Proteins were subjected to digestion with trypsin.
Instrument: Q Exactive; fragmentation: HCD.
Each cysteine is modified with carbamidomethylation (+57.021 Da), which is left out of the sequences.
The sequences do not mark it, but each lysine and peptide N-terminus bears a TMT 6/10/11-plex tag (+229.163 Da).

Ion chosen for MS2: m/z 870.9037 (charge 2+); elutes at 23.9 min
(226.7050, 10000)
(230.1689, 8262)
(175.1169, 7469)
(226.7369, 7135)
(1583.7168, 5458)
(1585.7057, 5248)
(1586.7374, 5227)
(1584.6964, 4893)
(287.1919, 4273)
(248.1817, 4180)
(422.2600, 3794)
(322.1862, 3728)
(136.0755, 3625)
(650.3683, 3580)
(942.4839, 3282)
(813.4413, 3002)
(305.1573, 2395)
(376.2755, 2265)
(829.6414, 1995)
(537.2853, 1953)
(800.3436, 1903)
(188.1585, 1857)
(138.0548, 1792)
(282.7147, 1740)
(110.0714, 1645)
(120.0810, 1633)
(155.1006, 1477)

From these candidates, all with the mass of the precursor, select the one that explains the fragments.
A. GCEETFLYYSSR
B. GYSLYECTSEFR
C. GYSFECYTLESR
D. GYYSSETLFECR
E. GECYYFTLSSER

Answer: B
Matched b and y ions stand at 2 for A, 7 for B, 3 for C, 2 for D and 2 for E.

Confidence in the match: secure
Peak identities: 120.0810 is imm(F), 136.0755 is imm(Y), 175.1169 is y_1, 230.1689 is intact tag, 287.1919 is b_1, 305.1573 is y_2-NH3, 322.1862 is y_2, 422.2600 is a_2, 537.2853 is b_3, 650.3683 is b_4, 813.4413 is b_5, 942.4839 is b_6